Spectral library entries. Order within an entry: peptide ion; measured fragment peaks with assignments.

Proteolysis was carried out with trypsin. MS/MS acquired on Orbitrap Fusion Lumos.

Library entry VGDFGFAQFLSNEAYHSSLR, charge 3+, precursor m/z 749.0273
157.094 6
175.119 8 y(1)
177.102 4 internal FG-CO
200.103 12 internal AQ
205.096 9 internal FG
231.113 4
233.165 5 internal FL-CO
235.108 8 internal AY
261.160 3 internal FL
272.124 25 b(3)
276.135 7 internal QF
320.123 7 internal GDF
347.171 12 internal FAQ
352.165 6 internal FGF
359.135 4
374.170 3
375.234 4 y(3)
377.145 5 internal GDFG
391.198 3
462.267 21 y(4)
582.286 10
582.776 4
599.326 28 y(5)
762.387 26 y(6)
833.426 37 y(7)
944.467 5 y(8)-H2O
962.466 21 y(8)
1059.494 4 y(9)-NH3
1076.513 26 y(9)
1145.538 5 y(10)-H2O
1146.522 12 y(10)-NH3
1163.543 100 y(10)
1259.609 5 y(11)-NH3
1260.590 3
1276.630 63 y(11)
1423.693 56 y(12)
1533.736 11 y(13)-H2O
1551.764 7 y(13)
1622.772 5
1622.801 7 y(14)
Estimated confidence: confident, 99%

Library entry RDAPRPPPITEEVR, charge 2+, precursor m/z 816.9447
136.073 1
175.119 5 y(1)
213.088 1
214.119 2
242.114 1
272.136 5 b(2)
274.188 7 y(2)
285.157 1
313.152 2
343.170 1 b(3)
345.145 1
366.178 1
384.188 2
403.230 2 y(3)
455.227 1
474.219 1
554.304 3
579.299 2 b(5)-NH3
596.328 2 b(5)
623.307 2
729.888 2 b(13)++
730.380 4 y(13)-NH3++
786.423 2
1037.562 13 y(9)
1213.628 2 b(11)-NH3
1342.667 3 b(12)-NH3
1344.715 1 y(12)-NH3
1359.700 6 b(12)
1361.748 26 y(12)
1416.751 1
1459.756 1 y(13)-NH3
1476.779 18 y(13)
1554.833 3
1572.845 16
1588.858 5
1590.856 26
1597.829 9
1614.853 23
1615.856 39
1632.880 100 p
Estimated confidence: confident, 99%

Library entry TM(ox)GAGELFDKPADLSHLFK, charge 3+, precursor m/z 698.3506
157.097 11
175.119 6
178.267 15
185.092 11 b(2)-CH4SO
187.071 7 internal GE
201.123 7 internal LS
214.053 17
226.120 10
244.129 8 internal DK
249.090 14 b(2)
294.180 14 y(2)
300.155 6 internal GEL
306.111 7 b(3)
315.131 6 internal GAGE
338.181 5 internal LSH
407.263 8 y(3)
415.220 7
514.283 7 y(9)++
544.325 7 y(4)
621.295 7 internal PADLSH
631.352 8 y(5)
658.291 6 b(7)-H2O
706.366 8
716.380 5
734.381 23
744.436 11 y(6)
830.457 5
859.457 13 y(7)
881.444 12
930.496 10 y(8)
973.425 6
1027.553 100 y(9)
1068.607 7
1124.566 6
1155.646 18 y(10)
1271.679 7
1302.637 6
1395.698 39
1418.724 6
1844.952 44 y(17)
Estimated confidence: confident, 99%

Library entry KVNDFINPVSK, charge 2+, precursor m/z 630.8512
129.102 69 y(1)-H2O
130.086 6 y(1)-NH3
147.113 11 y(1)
169.134 10
183.149 13
210.161 5 b(2)-H2O
216.135 10 y(2)-H2O
228.171 7 b(2)
234.145 48 y(2)
284.161 8 internal PVS
311.172 7 internal NPV
333.215 5 y(3)
377.147 19 internal NDF
393.250 5
430.267 63 y(4)
457.242 12 b(4)
490.232 10 internal NDFI
527.285 7 y(5)-NH3
544.310 27 y(5)
587.281 7 b(5)-NH3
604.307 26 b(5)
657.395 10 y(6)
689.400 6 a(6)
701.335 5
717.397 31 b(6)
786.420 7
797.393 5
804.463 22 y(7)
814.413 32 b(7)-NH3
831.439 100 b(7)
919.491 16 y(8)
928.491 9 b(8)
1016.506 8 y(9)-NH3
1027.560 12 b(9)
1033.531 65 y(9)
1132.602 29 y(10)
1243.673 11
1260.698 80 p
1465.685 5
1675.810 8
Estimated confidence: confident, 99%

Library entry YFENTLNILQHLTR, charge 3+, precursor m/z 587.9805
143.116 12
175.119 20 y(1)
177.102 8
187.144 7 internal TL-CO
215.139 6 internal TL
216.097 10 internal NT
228.133 6 internal LN
240.098 15
244.093 6 internal EN
249.123 7 internal FE-CO
276.166 9 y(2)
277.118 7 internal FE
283.144 67 a(2)
297.119 20
311.138 9 b(2)
327.130 9
329.180 5 internal NTL
348.166 6
389.249 8 y(3)
416.192 10
512.263 12
526.309 26 y(4)
597.305 6
599.292 49
654.365 37 y(5)
712.374 36
717.892 5 y(12)-NH3++
767.450 74 y(6)
777.433 7
860.442 10
880.533 32 y(7)
916.465 24
917.468 70
994.574 100 y(8)
1005.557 6
1107.659 37 y(9)
1416.764 11
1463.659 19
1547.712 16
1591.739 28
Estimated confidence: confident, 99%

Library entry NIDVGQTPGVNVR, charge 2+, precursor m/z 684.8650
129.102 4
147.112 3
155.118 5
175.119 8 y(1)
183.113 7
187.108 4 internal DV-CO
200.139 52 a(2)
215.103 4 internal DV
228.135 28 b(2)
229.119 4 internal ID
284.125 3
309.110 3
326.136 7 b(3)-NH3
343.162 31 b(3)
368.193 4 internal PGVN
371.167 8
388.232 5 y(3)
421.208 5
467.261 3 internal PGVNV
544.323 3 y(5)
624.344 9 y(6)-NH3
641.374 69 y(6)
698.393 7
742.421 27 y(7)
796.350 3
853.452 3 y(8)-NH3
870.478 14 y(8)
883.478 5
890.443 4
909.488 5 y(9)-H2O
910.479 7 y(9)-NH3
927.502 100 y(9)
956.386 4
1026.570 40 y(10)
1043.540 6
1069.479 5
1097.562 4
1123.589 4 y(11)-H2O
1124.576 5 y(11)-NH3
1141.601 83 y(11)
Estimated confidence: confident, 99%